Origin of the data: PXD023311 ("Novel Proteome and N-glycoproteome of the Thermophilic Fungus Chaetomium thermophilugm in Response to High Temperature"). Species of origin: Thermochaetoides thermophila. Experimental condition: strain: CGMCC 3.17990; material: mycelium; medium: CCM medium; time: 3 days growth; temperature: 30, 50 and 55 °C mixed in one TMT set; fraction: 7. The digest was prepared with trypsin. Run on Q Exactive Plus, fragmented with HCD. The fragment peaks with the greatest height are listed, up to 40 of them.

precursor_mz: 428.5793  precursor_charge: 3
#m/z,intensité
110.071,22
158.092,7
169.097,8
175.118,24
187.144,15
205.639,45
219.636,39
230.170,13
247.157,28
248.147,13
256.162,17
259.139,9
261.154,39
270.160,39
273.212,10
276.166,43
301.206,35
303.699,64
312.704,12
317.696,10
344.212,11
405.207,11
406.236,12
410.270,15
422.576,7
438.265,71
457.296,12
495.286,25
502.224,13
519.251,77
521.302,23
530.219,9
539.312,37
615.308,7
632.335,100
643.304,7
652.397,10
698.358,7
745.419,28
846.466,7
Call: (tmt)-AHTLLNETR
Certainty: very strong, 99%
Formula: C52[13C]4H95N16[15N]O17
Calculated monoisotopic mass: 1282.7196 Da
Precursor mass error: -2.8 ppm
Matched intensity: 71%
Bonds covered: 8 of 8
Protein's organism: Chaetomium thermophilum
Precursor neutral mass: 1282.716 Da
Residues whose order the peaks leave open: none
Explained peaks: H immonium at 110.071, y1-NH3 at 158.092, y1 at 175.118, b2^2 at 219.636, cleaved tag at 230.170, y2-NH3 at 259.139, b3-H2O^2 at 261.154, b3^2 at 270.160, a1 at 273.212, y2 at 276.166, b1 at 301.206, b4-H2O^2 at 317.696, y3 at 405.207, a2 at 410.270, precursor-H2O^3 at 422.576, b2 at 438.265, y4-NH3 at 502.224, y4 at 519.251, b3-H2O at 521.302, b3 at 539.312, y5-NH3 at 615.308, y5 at 632.335, b4 at 652.397, y6 at 745.419, y7 at 846.466